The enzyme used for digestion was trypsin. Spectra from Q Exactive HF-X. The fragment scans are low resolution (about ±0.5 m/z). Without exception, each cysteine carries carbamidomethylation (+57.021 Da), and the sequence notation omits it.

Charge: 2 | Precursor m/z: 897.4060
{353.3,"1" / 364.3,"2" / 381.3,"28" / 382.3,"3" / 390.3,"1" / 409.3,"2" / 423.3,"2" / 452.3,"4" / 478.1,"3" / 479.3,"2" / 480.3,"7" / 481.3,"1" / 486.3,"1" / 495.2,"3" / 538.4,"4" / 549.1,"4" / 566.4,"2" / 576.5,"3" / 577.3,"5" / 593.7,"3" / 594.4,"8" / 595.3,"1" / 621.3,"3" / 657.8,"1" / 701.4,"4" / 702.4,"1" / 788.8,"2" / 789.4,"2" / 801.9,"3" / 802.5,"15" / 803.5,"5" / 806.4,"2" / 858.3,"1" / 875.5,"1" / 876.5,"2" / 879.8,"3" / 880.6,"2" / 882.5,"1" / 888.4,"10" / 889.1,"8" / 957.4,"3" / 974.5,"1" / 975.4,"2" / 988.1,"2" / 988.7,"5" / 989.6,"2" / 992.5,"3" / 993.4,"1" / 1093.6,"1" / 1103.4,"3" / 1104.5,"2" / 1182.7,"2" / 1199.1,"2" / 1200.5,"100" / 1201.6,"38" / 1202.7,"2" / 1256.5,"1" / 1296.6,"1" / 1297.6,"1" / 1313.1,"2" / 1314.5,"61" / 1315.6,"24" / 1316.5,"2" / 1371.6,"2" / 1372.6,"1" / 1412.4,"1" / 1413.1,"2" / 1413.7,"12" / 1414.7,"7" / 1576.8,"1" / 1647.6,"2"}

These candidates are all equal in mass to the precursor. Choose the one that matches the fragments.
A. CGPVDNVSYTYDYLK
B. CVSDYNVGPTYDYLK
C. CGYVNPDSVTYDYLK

CGYVNPDSVTYDYLK, choice C. b and y ion matches: 12 for A, 9 for B and 22 for C.

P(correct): 0.99
Annotation: 381.3: b3 | 382.3: b3 isotope | 423.3: y3 | 452.3: a4 | 480.3: b4 | 481.3: b4 isotope | 538.4: y4 | 577.3: b5-NH3 | 594.4: b5 | 595.3: b5 isotope | 701.4: y5 | 702.4: y5 isotope | 802.5: y6 | 803.5: y6 isotope | 876.5: b8-NH3 | 888.4: precursor-H2O^2 | 988.7: y8 | 989.6: y8 isotope | 992.5: b9 | 993.4: b9 isotope | 1103.4: y9 | 1104.5: y9 isotope | 1200.5: y10 | 1201.6: y10 isotope | 1314.5: y11 | 1315.6: y11 isotope | 1371.6: b12 | 1372.6: b12 isotope | 1413.7: y12 | 1414.7: y12 isotope